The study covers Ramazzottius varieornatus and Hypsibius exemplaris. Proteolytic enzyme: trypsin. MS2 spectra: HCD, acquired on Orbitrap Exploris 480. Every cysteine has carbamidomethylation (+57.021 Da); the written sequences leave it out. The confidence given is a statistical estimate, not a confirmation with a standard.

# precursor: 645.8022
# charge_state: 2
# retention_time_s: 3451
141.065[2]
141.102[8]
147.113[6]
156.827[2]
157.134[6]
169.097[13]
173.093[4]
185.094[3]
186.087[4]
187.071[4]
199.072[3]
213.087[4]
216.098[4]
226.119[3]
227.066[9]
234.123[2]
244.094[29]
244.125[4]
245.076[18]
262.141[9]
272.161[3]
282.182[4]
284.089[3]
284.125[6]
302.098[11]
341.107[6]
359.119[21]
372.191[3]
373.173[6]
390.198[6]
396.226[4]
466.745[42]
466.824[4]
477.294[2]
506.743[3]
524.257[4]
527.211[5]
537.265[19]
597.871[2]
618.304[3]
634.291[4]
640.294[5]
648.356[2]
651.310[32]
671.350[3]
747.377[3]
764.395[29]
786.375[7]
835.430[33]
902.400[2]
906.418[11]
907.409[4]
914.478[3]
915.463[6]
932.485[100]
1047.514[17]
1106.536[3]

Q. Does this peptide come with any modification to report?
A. None.

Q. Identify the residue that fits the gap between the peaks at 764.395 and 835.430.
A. The interval measures 71.035 and matches alanine (A), residue mass 71.037.

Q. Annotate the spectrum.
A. 147.113 y1 +K, 262.141 y2 +D, 390.198 y3 +Q, 537.265 y4 +F, 651.310 y5 +N, 764.395 y6 +L, 835.430 y7 +A, 932.485 y8 +P, 466.745 y8++, 1047.514 y9 +D, 524.257 y9++, 244.094 b3 +GGE, 359.119 b4 +D, 527.211 b6 +PA, 640.294 b7 +L, 372.191 y3-H2O, 373.173 y3-NH3, 634.291 y5-NH3, 747.377 y6-NH3, 914.478 y8-H2O, 915.463 y8-NH3, 341.107 b4-H2O, 216.098 a3, 141.102 int. PA-CO, 169.097 int. PA, 185.094 int. DP-CO, 187.071 int. GE, 213.087 int. DP, 227.066 int. ED-H2O, 245.076 int. ED, 282.182 int. PAL, 284.089 int. GED-H2O, 284.125 int. DPA, 302.098 int. GED, 396.226 int. PALN, 671.350 int. PALNFQ

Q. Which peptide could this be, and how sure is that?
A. GGEDPALNFQDK, 99%

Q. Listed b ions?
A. b3, b4, b6 and b7.

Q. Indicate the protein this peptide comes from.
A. CAHS14 (RvY_16824-1, A0A1D1VZY1, Ramazzottius varieornatus), residues 44 to 55; it is shared, with other genes numbering 1.

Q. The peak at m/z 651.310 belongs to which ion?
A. The signal at m/z 651.310 corresponds to y5, namely the last 5 residues (NFQDK), charge 1+.

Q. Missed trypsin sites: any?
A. None were missed.